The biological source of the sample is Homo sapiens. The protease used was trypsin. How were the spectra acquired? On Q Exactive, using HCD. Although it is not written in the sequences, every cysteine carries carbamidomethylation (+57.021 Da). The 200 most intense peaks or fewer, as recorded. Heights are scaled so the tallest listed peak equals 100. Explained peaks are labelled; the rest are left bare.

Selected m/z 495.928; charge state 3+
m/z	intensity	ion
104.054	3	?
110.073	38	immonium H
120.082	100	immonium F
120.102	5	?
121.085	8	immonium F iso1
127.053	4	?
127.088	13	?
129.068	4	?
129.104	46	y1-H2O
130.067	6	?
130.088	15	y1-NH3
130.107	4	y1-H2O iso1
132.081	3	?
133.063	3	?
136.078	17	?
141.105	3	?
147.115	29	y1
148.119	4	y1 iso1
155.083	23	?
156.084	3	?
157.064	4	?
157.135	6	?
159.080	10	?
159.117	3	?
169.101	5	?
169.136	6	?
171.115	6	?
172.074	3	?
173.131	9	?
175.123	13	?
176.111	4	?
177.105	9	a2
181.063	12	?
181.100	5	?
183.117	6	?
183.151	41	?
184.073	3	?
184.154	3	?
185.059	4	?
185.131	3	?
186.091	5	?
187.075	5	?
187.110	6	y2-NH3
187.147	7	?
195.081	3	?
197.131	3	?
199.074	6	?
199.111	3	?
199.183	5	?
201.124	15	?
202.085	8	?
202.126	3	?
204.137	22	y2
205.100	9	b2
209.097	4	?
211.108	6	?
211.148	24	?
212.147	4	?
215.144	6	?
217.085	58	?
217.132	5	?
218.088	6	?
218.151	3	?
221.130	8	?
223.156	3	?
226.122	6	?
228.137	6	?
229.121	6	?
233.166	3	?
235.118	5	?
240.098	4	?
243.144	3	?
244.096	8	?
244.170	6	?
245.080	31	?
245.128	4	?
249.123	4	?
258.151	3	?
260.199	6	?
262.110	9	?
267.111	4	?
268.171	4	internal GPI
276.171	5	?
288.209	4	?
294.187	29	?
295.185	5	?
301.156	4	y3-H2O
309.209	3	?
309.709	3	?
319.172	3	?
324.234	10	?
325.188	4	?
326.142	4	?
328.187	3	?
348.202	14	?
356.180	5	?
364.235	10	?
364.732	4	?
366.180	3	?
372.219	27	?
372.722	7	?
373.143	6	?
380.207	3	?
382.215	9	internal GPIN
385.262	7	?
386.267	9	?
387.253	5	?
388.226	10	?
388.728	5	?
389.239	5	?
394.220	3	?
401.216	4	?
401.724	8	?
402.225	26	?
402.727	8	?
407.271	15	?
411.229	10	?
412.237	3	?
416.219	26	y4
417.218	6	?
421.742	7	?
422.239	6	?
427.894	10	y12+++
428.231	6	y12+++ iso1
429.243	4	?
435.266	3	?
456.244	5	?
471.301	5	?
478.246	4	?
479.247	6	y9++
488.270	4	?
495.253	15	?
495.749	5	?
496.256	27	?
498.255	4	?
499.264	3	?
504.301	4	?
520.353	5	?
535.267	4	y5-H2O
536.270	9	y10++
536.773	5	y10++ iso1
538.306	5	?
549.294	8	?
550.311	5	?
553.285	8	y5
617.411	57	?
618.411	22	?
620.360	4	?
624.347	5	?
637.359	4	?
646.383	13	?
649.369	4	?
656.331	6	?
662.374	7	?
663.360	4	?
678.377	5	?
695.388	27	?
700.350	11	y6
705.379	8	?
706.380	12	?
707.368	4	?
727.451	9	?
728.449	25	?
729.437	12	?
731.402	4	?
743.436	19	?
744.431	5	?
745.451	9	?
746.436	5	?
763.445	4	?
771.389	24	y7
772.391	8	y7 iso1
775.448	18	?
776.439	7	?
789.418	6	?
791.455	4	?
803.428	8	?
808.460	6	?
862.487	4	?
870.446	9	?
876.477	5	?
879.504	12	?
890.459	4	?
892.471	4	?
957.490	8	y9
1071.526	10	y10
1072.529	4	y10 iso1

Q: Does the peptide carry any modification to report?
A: No.

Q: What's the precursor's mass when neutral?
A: The value is 1484.762 Da, the product of (m/z − 1.00728) and 3.

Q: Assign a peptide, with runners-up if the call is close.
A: FGPINSVAFHPDGK
Conf.: 99%
Close rivals: none